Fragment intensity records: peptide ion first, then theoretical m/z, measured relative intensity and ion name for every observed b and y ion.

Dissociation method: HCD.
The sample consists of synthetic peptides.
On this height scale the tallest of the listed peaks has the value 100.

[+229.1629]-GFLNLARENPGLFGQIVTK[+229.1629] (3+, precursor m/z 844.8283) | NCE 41
<peaks>
  [287.192,34%] (b1+)
  [376.276,75%] (y1+)
  [434.260,40%] (b2+)
  [477.323,100%] (y2+)
  [501.308,14%] (b7++)
  [547.344,26%] (b3+)
  [565.830,8%] (b8++)
  [576.392,74%] (y3+)
  [622.851,18%] (b9++)
  [661.387,50%] (b4+)
  [671.377,3%] (b10++)
  [689.476,27%] (y4+)
  [699.888,33%] (b11++)
  [756.430,19%] (b12++)
  [774.471,23%] (b5+)
  [817.534,7%] (y5+)
  [829.964,12%] (b13++)
  [844.488,11%] (y13++)
  [845.508,40%] (b6+)
  [858.475,18%] (b14++)
  [874.556,20%] (y6+)
  [880.007,2%] (y14++)
  [922.504,44%] (b15++)
  [936.549,2%] (y15++)
  [979.047,8%] (b16++)
  [993.570,3%] (y16++)
  [1001.609,3%] (b7+)
  [1021.624,14%] (y7+)
  [1028.581,5%] (b17++)
  [1050.112,2%] (y17++)
  [1130.652,3%] (b8+)
  [1134.708,4%] (y8+)
  [1191.730,2%] (y9+)
  [1244.695,8%] (b9+)
  [1288.783,7%] (y10+)
  [1398.769,2%] (b11+)
  [1511.853,2%] (b12+)
</peaks>

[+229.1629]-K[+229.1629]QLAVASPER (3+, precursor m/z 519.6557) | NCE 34
<peaks>
  [175.119,97%] (y1+)
  [294.218,17%] (b1++)
  [358.247,35%] (b2++)
  [401.214,7%] (y3+)
  [414.789,56%] (b3++)
  [450.308,58%] (b4++)
  [488.246,10%] (y4+)
  [499.842,53%] (b5++)
  [535.360,58%] (b6++)
  [559.283,23%] (y5+)
  [578.876,100%] (b7++)
  [658.352,19%] (y6+)
  [691.924,68%] (b9++)
  [729.389,30%] (y7+)
  [842.473,8%] (y8+)
  [970.532,6%] (y9+)
</peaks>

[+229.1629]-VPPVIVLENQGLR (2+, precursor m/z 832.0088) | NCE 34
<peaks>
  [175.119,4%] (y1+)
  [329.239,100%] (b1+)
  [345.224,1%] (y3+)
  [426.291,3%] (b2+)
  [473.283,1%] (y4+)
  [587.326,6%] (y5+)
  [619.367,2%] (y11++)
  [622.413,2%] (b4+)
  [667.893,60%] (y12++)
  [716.369,3%] (y6+)
  [735.497,2%] (b5+)
  [829.453,5%] (y7+)
  [834.565,1%] (b6+)
  [928.521,6%] (y8+)
  [1041.605,5%] (y9+)
  [1140.674,2%] (y10+)
  [1237.726,6%] (y11+)
  [1334.779,50%] (y12+)
</peaks>

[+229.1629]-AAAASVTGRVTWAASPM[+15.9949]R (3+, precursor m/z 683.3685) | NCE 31
<peaks>
  [175.119,50%] (y1+)
  [507.798,50%] (b9++)
  [736.415,25%] (b13++)
  [771.933,50%] (b14++)
  [801.467,50%] (b7+)
  [815.449,100%] (b15++)
  [937.493,25%] (b17++)
</peaks>

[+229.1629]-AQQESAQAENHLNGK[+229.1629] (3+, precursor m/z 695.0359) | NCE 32
<peaks>
  [399.245,25%] (y5++)
  [433.297,38%] (y2+)
  [456.267,25%] (y6++)
  [547.340,100%] (y3+)
  [660.424,62%] (y4+)
  [686.367,25%] (b4+)
  [712.342,62%] (b11++)
  [768.884,25%] (b12++)
  [797.483,25%] (y5+)
  [844.436,25%] (b6+)
  [972.495,25%] (b7+)
  [1172.574,25%] (b9+)
  [1286.617,38%] (b10+)
</peaks>

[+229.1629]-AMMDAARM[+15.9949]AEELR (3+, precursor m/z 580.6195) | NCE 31
<peaks>
  [175.119,32%] (y1+)
  [288.203,99%] (y2+)
  [301.207,5%] (b1+)
  [417.246,11%] (y3+)
  [432.248,4%] (b2+)
  [488.749,10%] (b7++)
  [531.772,40%] (y9++)
  [546.288,8%] (y4+)
  [563.288,5%] (b3+)
  [597.785,4%] (b9++)
  [617.325,21%] (y5+)
  [662.306,21%] (b10++)
  [678.315,77%] (b4+)
  [726.828,100%] (b11++)
  [749.352,11%] (b5+)
  [764.361,5%] (y6+)
  [783.370,15%] (b12++)
  [820.389,4%] (b6+)
</peaks>

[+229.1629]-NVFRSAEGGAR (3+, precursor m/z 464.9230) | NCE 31
<peaks>
  [175.119,78%] (y1+)
  [303.178,4%] (y3+)
  [344.213,33%] (b1+)
  [360.199,100%] (y4+)
  [373.729,71%] (b4++)
  [417.245,14%] (b5++)
  [443.282,88%] (b2+)
  [452.764,8%] (b6++)
  [475.744,12%] (y9++)
  [489.242,59%] (y5+)
  [517.285,37%] (b7++)
  [525.278,10%] (y10++)
  [545.796,14%] (b8++)
  [560.279,35%] (y6+)
  [574.307,67%] (b9++)
  [590.350,24%] (b3+)
  [609.825,73%] (b10++)
  [647.311,71%] (y7+)
</peaks>

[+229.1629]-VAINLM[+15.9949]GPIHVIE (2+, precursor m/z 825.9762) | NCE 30
<peaks>
  [148.060,2%] (y1+)
  [329.239,7%] (b1+)
  [400.276,4%] (b2+)
  [497.272,13%] (y4+)
  [513.360,3%] (b3+)
  [627.403,4%] (b4+)
  [646.373,100%] (b10++)
  [695.908,72%] (b11++)
  [740.487,5%] (b5+)
  [752.450,41%] (b12++)
  [764.430,4%] (y7+)
  [887.522,8%] (b6+)
  [944.544,7%] (b7+)
  [1154.681,12%] (b9+)
</peaks>